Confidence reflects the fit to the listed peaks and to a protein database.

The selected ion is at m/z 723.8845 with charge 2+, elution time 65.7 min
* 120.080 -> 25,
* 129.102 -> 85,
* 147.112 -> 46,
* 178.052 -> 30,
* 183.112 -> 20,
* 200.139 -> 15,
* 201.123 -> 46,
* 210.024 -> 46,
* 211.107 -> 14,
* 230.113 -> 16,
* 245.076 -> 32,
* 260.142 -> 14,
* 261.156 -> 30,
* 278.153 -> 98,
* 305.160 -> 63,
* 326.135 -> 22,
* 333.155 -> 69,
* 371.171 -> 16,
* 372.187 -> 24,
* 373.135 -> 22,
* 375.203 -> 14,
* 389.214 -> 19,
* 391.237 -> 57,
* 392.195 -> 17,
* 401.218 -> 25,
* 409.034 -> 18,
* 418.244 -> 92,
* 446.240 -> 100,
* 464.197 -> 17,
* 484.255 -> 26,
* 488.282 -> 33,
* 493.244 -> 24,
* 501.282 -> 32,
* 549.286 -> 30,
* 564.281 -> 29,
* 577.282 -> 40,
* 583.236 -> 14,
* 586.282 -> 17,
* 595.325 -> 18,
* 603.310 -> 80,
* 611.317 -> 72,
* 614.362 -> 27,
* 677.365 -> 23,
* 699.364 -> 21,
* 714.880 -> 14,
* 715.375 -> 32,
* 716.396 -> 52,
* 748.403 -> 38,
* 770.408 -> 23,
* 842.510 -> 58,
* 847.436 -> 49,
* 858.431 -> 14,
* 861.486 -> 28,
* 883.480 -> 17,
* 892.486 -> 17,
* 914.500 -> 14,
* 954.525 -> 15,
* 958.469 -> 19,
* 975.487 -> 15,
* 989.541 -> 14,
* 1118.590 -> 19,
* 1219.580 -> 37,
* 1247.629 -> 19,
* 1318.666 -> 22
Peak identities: y1+ +K (147.112), y2+ +M (278.153), y3+ +N (392.195), y4+ +T (493.244), y5+ +A (564.281), y6+ +L (677.365), y7+ +A (748.403), y8+ +L (861.486), y9+ +Q (989.541), y10+ +E (1118.590), y11+ +E (1247.629), y12+ +A (1318.666), b2+ +KA (200.139), b5+ +EEQ (586.282), b6+ +L (699.364), b7+ +A (770.408), b8+ +L (883.480), b9+ +A (954.525), y1-H2O+ (129.102), y2-H2O+ (260.142), b2-NH3+ (183.112), prec-H2O++ (714.880), prec-NH3++ (715.375)
Sequence: KAEEQLALATNMK
Confidence in the match: confident, 99%
Mods: none
Formula: C61H107N17O21S
Precursor error: -0.3 ppm
Intensity explained: 31%
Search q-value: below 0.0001
Source protein: Neutrophil cytosol factor 2 (Ncf2, O70145)
Protein positions: 139-151
Species: Mus musculus
Measured neutral mass: 1445.754 Da
Order not fixed by the main ion series: none

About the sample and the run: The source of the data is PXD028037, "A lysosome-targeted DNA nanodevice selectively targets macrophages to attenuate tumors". The sample was prepared from Mus musculus. Digestion protease: trypsin. Spectra were recorded on Orbitrap Fusion Lumos using HCD fragmentation.